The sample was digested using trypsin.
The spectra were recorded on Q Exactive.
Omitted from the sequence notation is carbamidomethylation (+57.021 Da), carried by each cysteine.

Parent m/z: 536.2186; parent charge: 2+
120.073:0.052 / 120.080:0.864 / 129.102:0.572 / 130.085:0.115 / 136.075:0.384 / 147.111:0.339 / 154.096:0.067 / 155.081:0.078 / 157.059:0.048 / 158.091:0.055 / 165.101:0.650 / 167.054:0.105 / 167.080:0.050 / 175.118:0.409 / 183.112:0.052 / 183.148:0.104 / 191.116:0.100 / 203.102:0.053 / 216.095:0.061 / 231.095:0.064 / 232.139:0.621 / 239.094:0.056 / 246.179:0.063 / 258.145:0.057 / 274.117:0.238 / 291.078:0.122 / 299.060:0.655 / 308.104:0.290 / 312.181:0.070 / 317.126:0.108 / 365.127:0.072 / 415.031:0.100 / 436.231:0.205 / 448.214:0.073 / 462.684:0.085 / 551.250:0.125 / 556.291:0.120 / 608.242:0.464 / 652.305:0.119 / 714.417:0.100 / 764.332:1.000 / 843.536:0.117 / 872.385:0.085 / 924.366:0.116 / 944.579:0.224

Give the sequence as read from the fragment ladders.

Precursor (2+) at m/z 536.2186: neutral mass 1070.423 Da.

y ions: C-terminus first, starting mass water plus a proton (19.018):
y1 175.118: +156.100 = R
y2 232.139: +57.021 = G
y4 448.214: +216.075 = a mass that would fit D + T, or E + S
y5 608.242: +160.028 = C(+57.02)
y 764.332: +156.090 = a mass that would fit R, or G + V
y 924.366: +160.034 = C(+57.02)
Interval from the last y ion to the full peptide (MH+): 147.06 = F

The b ladder begins at 1.007 (a proton) and is read from the N-terminus:
b2 308.104: +307.097 = a mass that would fit C(+57.02) + F
b3 365.127: +57.023 = G

From b 365.127, y 608.242 and the neutral mass: 99.07 = V

These steps get as far as FCGVC<216.075>GR, leaving the gaps open.

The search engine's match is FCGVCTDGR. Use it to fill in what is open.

The gap of 216.075 is TD, calculated 216.075.
Peptide mass: 1070.427 Da (calculated).

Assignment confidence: near certain, 99%
Assigned peaks: 175.118 y1, 232.139 y2, 448.214 y4, 608.242 y5, 764.332 y7, 924.366 y8, 462.684 y8++, 308.104 b2, 365.127 b3, 158.091 y1-NH3, 216.095 y4-NH3++, 317.126 int. CGV, 120.080 F immonium